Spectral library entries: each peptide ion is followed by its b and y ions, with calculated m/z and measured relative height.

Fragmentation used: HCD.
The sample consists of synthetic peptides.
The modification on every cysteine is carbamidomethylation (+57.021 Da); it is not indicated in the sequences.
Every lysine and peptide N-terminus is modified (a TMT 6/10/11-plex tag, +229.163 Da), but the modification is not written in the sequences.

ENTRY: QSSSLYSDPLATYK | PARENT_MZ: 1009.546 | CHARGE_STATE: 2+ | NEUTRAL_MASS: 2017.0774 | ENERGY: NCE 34
Ion m/z|Int.|label
358.229|35|b1
376.276|48|y1
445.261|16|b2
532.293|16|b3
539.339|27|y2
619.325|27|b4
640.387|33|y3
711.424|20|y4
732.409|29|b5
824.508|4|y5
895.472|21|b6
921.561|100|y6
982.504|9|b7
1036.588|5|y7
1097.531|66|b8
1123.620|9|y8
1194.584|1|b9
1286.683|5|y9
1307.668|4|b10
1378.705|4|b11
1399.767|2|y10
1479.753|1|b12
1486.799|1|y11
1660.863|2|y13

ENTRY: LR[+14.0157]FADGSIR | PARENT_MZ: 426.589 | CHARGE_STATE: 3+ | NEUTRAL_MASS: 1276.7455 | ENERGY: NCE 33
Ion m/z|Int.|label
175.119|48|y1
257.189|26|b2++
288.203|7|y2
330.723|3|b3++
343.254|22|b1
366.242|3|b4++
375.235|8|y3
423.755|100|b5++
432.257|96|y4
452.266|8|b6++
468.257|11|y8++
495.782|45|b7++
547.283|77|y5
552.324|13|b8++
618.321|15|y6
765.389|9|y7
935.506|2|y8
990.557|5|b7

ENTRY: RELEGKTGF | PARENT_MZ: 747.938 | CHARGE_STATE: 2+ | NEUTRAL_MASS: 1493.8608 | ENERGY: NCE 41
Ion m/z|Int.|label
166.086|12|y1
386.271|92|b1
515.314|34|b2
586.364|31|b6++
628.398|27|b3
665.398|21|b8++
738.435|85|y5
757.441|100|b4
814.462|43|b5
867.477|34|y6
980.561|49|y7
1109.604|50|y8

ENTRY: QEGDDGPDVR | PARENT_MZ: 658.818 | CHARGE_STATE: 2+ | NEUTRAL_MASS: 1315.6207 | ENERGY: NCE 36
Ion m/z|Int.|label
175.119|13|y1
274.187|100|y2
358.229|9|b1
486.267|1|y4
487.271|8|b2
543.289|39|y5
544.293|6|b3
658.315|16|y6
659.320|44|b4
773.342|2|y7
774.347|40|b5
830.364|4|y8
831.368|9|b6
959.406|3|y9
1043.448|48|b8
1142.516|3|b9

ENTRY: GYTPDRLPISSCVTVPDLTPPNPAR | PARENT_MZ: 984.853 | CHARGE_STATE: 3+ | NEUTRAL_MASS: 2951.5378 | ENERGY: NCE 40
Ion m/z|Int.|label
175.119|35|y1
287.192|17|b1
326.182|26|y6++
343.209|17|y3
450.255|17|b2
460.245|20|b6++
551.303|32|b3
554.305|15|y5
651.357|69|y6
665.372|6|b10++
708.888|6|b11++
752.405|13|y7
763.382|28|b5
788.903|47|b12++
838.437|22|b13++
865.489|83|y8
888.961|41|b14++
919.484|5|b6
938.495|9|b15++
980.516|12|y9
1017.538|4|y19++
1032.568|4|b7
1044.535|16|b17++
1077.569|100|y10
1095.589|11|y20++
1176.637|15|y11
1201.628|6|y22++
1277.685|18|y12
1376.753|5|y13